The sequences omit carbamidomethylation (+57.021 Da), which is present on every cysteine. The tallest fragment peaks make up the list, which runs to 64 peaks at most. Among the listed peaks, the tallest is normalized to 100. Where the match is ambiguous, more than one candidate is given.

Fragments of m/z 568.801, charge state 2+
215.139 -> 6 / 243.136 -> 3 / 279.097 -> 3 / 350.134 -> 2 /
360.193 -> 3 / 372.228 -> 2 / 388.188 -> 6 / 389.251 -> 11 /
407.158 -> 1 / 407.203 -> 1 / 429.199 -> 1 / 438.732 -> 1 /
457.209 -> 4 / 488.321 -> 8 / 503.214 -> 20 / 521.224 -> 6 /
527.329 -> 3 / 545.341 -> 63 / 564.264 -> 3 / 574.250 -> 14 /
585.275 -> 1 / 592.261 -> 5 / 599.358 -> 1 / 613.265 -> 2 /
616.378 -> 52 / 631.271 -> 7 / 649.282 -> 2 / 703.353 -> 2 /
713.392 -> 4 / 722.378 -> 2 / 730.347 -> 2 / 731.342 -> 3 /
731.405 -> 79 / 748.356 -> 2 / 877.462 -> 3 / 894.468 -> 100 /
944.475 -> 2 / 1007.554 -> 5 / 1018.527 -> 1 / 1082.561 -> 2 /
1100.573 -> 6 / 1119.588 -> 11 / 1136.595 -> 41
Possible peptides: {"ELYDAGVK[hydroxyisobutyryl]R": "90%"}
Mods: hydroxyisobutyrylation on K8 | Chemical formula: C50H81N13O17 | Bonds covered: 7 of 8 | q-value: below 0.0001 | Organism: Mus musculus
Interpreted peaks: a2 at 215.139, b2 at 243.136, internal YD at 279.097, internal YDA at 350.134, y2-NH3 at 372.228, b3-H2O at 388.188, y2 at 389.251, internal YDAG at 407.158, y7-H2O^2 at 438.732, y3 at 488.321, b4-H2O at 503.214, b4 at 521.224, y4-H2O at 527.329, y4 at 545.341, a5 at 564.264, b5-H2O at 574.250, b5 at 592.261, y5-NH3 at 599.358, y5 at 616.378, b6-H2O at 631.271, b6 at 649.282, y6-H2O at 713.392, b7-H2O at 730.347, y6 at 731.405, b7 at 748.356, y7 at 894.468, b8-H2O at 944.475, y8 at 1007.554, prec at 1136.595

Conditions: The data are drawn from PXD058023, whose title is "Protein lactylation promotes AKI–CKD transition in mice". Sample species: Mus musculus. The study asks whether protein lactylation drives the transition from acute kidney injury to chronic kidney disease in mice. Severe and moderate ischemic AKI models (35 or 25 min bilateral renal ischemia) were compared, and the lactylome of kidney tissue was profiled over time after injury. The sample: material: kidney. The protease used was trypsin. Instrument used: timsTOF Pro. Where isotope peaks gave a fragment's charge, it was converted to its singly charged m/z.